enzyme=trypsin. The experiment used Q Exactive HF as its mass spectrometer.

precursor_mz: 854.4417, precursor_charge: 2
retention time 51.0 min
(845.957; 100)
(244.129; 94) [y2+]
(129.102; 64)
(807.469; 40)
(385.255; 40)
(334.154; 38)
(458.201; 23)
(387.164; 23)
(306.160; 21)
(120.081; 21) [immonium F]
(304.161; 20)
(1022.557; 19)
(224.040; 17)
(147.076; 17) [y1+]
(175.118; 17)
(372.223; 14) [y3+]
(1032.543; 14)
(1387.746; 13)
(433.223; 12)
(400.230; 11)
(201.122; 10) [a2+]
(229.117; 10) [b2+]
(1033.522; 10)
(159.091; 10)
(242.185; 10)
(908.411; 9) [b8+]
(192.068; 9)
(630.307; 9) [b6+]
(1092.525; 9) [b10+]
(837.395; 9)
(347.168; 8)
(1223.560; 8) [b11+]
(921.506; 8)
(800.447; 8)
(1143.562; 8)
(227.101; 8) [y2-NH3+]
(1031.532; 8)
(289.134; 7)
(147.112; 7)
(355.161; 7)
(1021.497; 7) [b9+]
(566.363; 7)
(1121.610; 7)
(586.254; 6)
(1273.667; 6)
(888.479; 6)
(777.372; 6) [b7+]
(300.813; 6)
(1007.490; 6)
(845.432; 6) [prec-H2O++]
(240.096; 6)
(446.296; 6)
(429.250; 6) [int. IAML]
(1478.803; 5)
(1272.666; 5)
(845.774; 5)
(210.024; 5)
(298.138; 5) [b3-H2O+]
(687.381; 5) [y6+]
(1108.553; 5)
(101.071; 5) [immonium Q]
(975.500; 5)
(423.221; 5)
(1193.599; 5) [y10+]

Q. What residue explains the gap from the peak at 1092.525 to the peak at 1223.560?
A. The gap comes to 131.035. The residue that fits is methionine (M), residue mass 131.040.

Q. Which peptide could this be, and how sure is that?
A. VESAKDFMIAMLKPQ - 99%
Probably mixed in: WFVLQGSSPAADVLSK [z=2] - 147.112 -> y1+, 334.154 -> b2+, 433.223 -> b3+, 446.296 -> y4+, 800.447 -> y8+, 1031.532 -> y11+, 1272.666 -> y13+